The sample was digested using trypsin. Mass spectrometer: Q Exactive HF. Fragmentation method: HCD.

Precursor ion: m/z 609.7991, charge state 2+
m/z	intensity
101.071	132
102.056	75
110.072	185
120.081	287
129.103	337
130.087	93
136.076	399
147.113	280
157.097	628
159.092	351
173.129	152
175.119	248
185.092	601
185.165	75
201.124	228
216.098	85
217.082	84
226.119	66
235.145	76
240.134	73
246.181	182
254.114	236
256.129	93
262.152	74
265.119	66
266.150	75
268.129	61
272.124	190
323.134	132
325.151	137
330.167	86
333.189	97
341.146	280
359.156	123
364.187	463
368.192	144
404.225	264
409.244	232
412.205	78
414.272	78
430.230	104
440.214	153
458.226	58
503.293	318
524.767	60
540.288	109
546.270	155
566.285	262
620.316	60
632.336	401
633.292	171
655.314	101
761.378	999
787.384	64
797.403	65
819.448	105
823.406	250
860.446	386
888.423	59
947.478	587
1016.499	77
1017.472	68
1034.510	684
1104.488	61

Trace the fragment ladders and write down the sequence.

The neutral mass of the precursor (m/z 609.7991, 2+) is 1217.584 Da.

y series (read from the C-terminus; start 19.018, water plus a proton):
y1 175.119: +156.101 = R
y2 262.152: +87.033 = S
y3 333.189: +71.037 = A
y4 404.225: +71.036 = A
y5 503.293: +99.068 = V
y6 632.336: +129.043 = E
y7 761.378: +129.042 = E
y8 860.446: +99.068 = V
y9 947.478: +87.032 = S
y10 1034.510: +87.032 = S
Remaining mass between the last y ion and MH+: 184.08 = a gap that fits P + S (order open)

The b-ion series, read from the N-terminus, with a start of 1.007 (one proton):
b2 185.092: +184.085 = a gap that fits P + S (order open)
b3 272.124: +87.032 = S
b4 359.156: +87.032 = S
b5 458.226: +99.070 = V

Putting the steps together: <184.085>SSVEEVAASR. This is not a full sequence.

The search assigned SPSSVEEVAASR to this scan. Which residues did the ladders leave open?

184.085: SP, 184.085 by calculation
Calculated mass 1217.589 Da; observed 1217.584 Da.

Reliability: high
Fragment annotation:
- y1, 175.119
- y2, 262.152
- y3, 333.189
- y4, 404.225
- y5, 503.293
- y6, 632.336
- y7, 761.378
- y8, 860.446
- y9, 947.478
- y10, 1034.510
- y11(2+), 566.285
- b2, 185.092
- b3, 272.124
- b4, 359.156
- b5, 458.226
- y10-18, 1016.499
- b3-18, 254.114
- b4-18, 341.146
- b5-18, 440.214
- a2, 157.097
- a5, 430.230
- immonium E, 102.056